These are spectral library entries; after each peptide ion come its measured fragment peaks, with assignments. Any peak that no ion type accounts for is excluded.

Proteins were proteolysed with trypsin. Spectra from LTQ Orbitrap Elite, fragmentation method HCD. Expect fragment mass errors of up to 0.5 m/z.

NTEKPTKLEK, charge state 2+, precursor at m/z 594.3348
1) 147.2 [13%] y1
2) 188.1 [8%] a2
3) 198.2 [4%] b2-18
4) 216.1 [21%] b2
5) 258.1 [10%] y2-18
6) 276.2 [9%] y2
7) 327.1 [12%] b3-18
8) 345.2 [8%] b3
9) 389.3 [6%] y3
10) 486.9 [7%] y8^2
11) 537.5 [15%] y9^2
12) 542.3 [4%] a5
13) 585.6 [100%] precursor-18^2
14) 697.4 [6%] y6-18
15) 715.5 [41%] y6
16) 716.5 [8%] y6 M+1
17) 843.6 [11%] y7
18) 844.5 [6%] y7 M+1
19) 894.6 [4%] b8-18
20) 912.5 [5%] b8
21) 913.5 [4%] b8 M+1
22) 972.6 [13%] y8
23) 973.6 [4%] y8 M+1
24) 1024.6 [3%] b9-17
25) 1041.6 [6%] b9
Confidence: 99%

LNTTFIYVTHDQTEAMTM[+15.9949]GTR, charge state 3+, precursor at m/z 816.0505
1) 228.1 [57%] b2
2) 581.3 [20%] y5
3) 748.1 [46%] y13^2
4) 783.4 [28%] y7
5) 797.7 [33%] y14^2
6) 879.2 [92%] y15^2
7) 935.7 [71%] y16^2
8) 1009.3 [75%] y17^2
9) 1059.8 [80%] y18^2
10) 1110.4 [100%] y19^2
11) 1167.5 [31%] y20^2
Confidence: 85%
Competing matches: LNTTFIYVTHDQTEAM[+15.9949]TMGTR, probability 10%

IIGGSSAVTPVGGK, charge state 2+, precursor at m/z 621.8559
1) 129.1 [3%] y1-18
2) 147.1 [3%] y1
3) 199.1 [75%] a2
4) 227.1 [30%] b2
5) 261.1 [6%] y3
6) 284.2 [6%] b3
7) 323.2 [3%] b4-18
8) 341.2 [7%] b4
9) 360.2 [4%] y4
10) 457.3 [30%] y5
11) 458.2 [4%] y5 M+1
12) 558.3 [18%] y6
13) 559.2 [6%] y6 M+1
14) 565.4 [8%] y13^2
15) 612.6 [55%] precursor-18^2
16) 657.5 [12%] y7
17) 658.5 [2%] y7 M+1
18) 728.5 [9%] y8
19) 729.5 [3%] y8 M+1
20) 815.6 [12%] y9
21) 816.5 [5%] y9 M+1
22) 902.6 [10%] y10
23) 903.5 [5%] y10 M+1
24) 959.6 [9%] y11
25) 960.6 [4%] y11 M+1
26) 998.5 [5%] y12-18
27) 1016.6 [100%] y12
28) 1017.6 [42%] y12 M+1
29) 1129.7 [6%] y13
Confidence: 99%